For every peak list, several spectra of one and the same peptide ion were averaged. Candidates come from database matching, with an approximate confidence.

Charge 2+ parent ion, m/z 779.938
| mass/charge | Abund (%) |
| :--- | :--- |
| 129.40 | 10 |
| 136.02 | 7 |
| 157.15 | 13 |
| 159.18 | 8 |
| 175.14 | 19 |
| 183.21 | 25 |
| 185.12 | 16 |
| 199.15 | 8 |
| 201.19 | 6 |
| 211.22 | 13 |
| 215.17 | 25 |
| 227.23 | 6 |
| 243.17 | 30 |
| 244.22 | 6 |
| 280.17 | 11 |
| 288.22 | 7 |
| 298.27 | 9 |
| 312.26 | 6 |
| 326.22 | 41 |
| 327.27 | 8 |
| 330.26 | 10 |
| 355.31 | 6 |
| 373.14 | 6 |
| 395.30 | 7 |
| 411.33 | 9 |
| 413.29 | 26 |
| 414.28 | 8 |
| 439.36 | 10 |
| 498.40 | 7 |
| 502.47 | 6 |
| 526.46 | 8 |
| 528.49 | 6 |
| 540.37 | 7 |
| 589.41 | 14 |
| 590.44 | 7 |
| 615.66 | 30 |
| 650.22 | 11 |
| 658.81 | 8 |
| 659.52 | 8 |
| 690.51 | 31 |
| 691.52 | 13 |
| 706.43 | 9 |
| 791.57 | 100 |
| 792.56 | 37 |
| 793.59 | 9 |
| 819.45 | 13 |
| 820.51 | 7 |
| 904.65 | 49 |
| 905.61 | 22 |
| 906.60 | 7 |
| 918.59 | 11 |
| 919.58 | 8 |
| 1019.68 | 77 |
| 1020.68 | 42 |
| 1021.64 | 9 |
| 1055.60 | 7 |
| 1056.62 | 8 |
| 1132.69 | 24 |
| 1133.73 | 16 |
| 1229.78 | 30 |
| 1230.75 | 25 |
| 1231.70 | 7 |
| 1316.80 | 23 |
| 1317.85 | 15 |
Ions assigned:
mz,ion
175.14,y1
288.22,y2
502.47,y4
589.41,y5
690.51,y6
791.57,y7
904.65,y8
1019.68,y9
1132.69,y10
1229.78,y11
615.66,y11++
1316.80,y12
658.81,y12++
243.17,b2
330.26,b3
540.37,b5
157.15,y1-H2O
312.26,b3-H2O
215.17,a2
691.52,y6 iso1
792.56,y7 iso1
905.61,y8 iso1
1020.68,y9 iso1
1133.73,y10 iso1
1230.75,y11 iso1
1317.85,y12 iso1
Suggested sequence: LESPLDITTSTIIR, firm, 99%
Chemical formula: C68H119N17O24

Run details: The biological source of the sample is Zea mays. Fragmentation was carried out by HCD. Low-resolution MS/MS; allow 0.5 m/z on fragment masses.